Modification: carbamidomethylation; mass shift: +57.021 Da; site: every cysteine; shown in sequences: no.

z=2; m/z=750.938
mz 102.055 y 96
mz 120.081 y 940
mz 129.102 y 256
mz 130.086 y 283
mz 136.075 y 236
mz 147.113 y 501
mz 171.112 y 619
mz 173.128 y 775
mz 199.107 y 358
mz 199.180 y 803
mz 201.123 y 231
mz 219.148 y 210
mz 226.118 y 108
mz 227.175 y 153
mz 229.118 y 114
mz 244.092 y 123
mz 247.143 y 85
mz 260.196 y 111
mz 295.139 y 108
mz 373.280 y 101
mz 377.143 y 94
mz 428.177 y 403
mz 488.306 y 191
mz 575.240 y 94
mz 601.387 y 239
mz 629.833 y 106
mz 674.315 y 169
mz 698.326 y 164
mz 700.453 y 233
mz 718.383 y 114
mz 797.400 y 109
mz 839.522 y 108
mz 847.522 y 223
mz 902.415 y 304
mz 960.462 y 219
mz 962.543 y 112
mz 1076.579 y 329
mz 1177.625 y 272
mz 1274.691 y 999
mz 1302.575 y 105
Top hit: not identified
Observed mass: 1499.861 Da

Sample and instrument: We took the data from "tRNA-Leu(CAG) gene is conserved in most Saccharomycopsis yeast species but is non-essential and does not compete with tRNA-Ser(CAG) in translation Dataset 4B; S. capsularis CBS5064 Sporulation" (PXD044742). Source species: Saccharomycopsis capsularis. Digestion enzyme: trypsin. For these measurements the instrument was Q Exactive. Processing: isotope clusters collapsed and converted to charge 1; other peaks left as measured.